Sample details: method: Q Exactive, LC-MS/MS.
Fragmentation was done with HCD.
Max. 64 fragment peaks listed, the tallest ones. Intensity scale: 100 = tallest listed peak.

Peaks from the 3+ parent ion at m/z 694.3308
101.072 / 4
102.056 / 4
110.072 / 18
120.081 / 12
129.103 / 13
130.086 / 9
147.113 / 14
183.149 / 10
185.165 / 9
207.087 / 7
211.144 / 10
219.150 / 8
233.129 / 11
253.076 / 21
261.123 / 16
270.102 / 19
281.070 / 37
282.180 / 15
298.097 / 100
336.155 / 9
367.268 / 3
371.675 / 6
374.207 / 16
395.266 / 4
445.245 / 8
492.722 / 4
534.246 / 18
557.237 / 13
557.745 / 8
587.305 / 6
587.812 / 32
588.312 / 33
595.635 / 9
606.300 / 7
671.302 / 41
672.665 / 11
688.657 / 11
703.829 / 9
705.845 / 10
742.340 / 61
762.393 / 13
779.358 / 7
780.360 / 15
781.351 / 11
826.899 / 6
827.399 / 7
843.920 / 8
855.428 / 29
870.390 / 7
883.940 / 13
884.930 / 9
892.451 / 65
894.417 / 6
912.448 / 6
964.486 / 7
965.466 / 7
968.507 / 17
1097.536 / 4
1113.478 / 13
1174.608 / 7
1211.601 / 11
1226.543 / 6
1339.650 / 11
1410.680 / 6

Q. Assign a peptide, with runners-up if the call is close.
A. C[Carbamidomethyl]HPYLAQNELIAHC[Carbamidomethyl]QAR
Assignment confidence: 0.99

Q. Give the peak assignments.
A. y(3) +QAR 374.21, y(4) +C[Carbamidomethyl] 534.25, y(7) +IAH 855.43, y(8) +L 968.51, y(9) +E 1097.54, y(10) +N 1211.60, y(10)++ 606.30, y(13)++ +LAQ 762.39, y(14)++ +Y 843.92, y(15)++ +P 892.45, b(2) +C[Carbamidomethyl]H 298.10, b(5) +PYL 671.30, b(5)++ 336.16, b(6) +A 742.34, b(6)++ 371.68, b(7) +Q 870.39, b(8)++ +N 492.72, b(9) +E 1113.48, b(9)++ 557.24, b(10) +L 1226.54, b(11) +I 1339.65, b(12) +A 1410.68, b(12)++ 705.85, y(15)-NH3++ 883.94, a(2) 270.10, precursor-NH3+++ 688.66, internal PY-CO 233.13, internal PY 261.12, internal PYLA 445.25, immonium Q 101.07, immonium E 102.06, immonium H 110.07

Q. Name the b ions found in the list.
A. b2, b5, b6, b7, b8, b9, b10, b11 and b12.